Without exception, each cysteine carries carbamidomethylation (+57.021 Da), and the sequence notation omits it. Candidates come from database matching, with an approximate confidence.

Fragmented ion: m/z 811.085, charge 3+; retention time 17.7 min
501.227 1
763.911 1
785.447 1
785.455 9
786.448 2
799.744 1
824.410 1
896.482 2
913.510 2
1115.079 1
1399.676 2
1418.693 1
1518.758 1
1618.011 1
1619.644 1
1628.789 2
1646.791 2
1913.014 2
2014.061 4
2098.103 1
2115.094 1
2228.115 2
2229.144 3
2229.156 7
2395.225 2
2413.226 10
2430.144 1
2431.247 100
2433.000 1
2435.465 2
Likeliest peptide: TTNTTGNSKPVTNTTQPSTQKPK (prob. 90%)
Chemical formula: C100H171N31O39 | Calculated mass: 2430.2350 Da | Share of listed intensity explained: 80% | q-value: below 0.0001 | Precursor neutral mass: 2430.233 Da
Peak assignments: {"y7+": 785.455, "y8+": 913.510, "y14++": 763.911, "y18+": 1913.014, "y19+": 2014.061, "y20+": 2115.094, "y21+": 2229.144, "y21++": 1115.079, "b15+": 1518.758, "b16+": 1646.791, "y8-NH3+": 896.482, "y20-NH3+": 2098.103, "b5-H2O+": 501.227, "b14-H2O+": 1399.676, "b16-H2O+": 1628.789, "p+": 2431.247}

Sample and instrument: organism=Chryseobacterium nematophagum. Sample details: material: culture supernatant (secreted proteins); genotype: wild type; time: overnight culture; extract: TCA precipitation. Digestion protease: trypsin. Analysis was carried out on timsTOF HT.